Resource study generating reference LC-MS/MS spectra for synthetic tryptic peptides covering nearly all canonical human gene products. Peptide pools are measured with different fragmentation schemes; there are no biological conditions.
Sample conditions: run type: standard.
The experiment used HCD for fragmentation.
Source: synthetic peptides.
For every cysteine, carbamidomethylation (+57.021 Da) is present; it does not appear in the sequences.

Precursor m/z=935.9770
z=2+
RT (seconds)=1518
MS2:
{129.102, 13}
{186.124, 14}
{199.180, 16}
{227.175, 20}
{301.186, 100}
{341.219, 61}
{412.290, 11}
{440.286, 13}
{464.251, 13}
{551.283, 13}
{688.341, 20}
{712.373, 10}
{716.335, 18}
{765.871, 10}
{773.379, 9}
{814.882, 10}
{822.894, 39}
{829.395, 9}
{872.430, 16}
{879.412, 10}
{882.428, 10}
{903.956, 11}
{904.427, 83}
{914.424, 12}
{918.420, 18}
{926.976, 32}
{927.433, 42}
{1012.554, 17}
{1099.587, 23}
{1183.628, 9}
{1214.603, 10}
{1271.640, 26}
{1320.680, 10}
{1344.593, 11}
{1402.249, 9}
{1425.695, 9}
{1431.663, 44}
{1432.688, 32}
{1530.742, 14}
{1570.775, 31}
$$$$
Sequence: LINVCGDSPKVHSYPGK
Chance of being right: 99%
PTMs: only the fixed ones
Elemental formula: C82H131N23O25S
Calculated monoisotopic mass: 1869.9407 Da
Precursor error: -0.7 ppm
Intensity explained: 67%
Bond coverage: 11 of 16
Residues the ladder does not order: P9-V11, P15-K17
Annotated peaks: 301.186 = y3 | 464.251 = y4 | 551.283 = y5 | 688.341 = y6 | 1012.554 = y9 | 1099.587 = y10 | 1214.603 = y11 | 1271.640 = y12 | 1431.663 = y13 | 716.335 = y13++ | 1530.742 = y14 | 765.871 = y14++ | 822.894 = y15++ | 227.175 = b2 | 341.219 = b3 | 440.286 = b4 | 1183.628 = b11 | 1320.680 = b12 | 1570.775 = b14 | 129.102 = y1-H2O | 186.124 = y2-H2O | 199.180 = a2 | 412.290 = a4 | 926.976 = parent-H2O++ | 712.373 = internal PKVHSY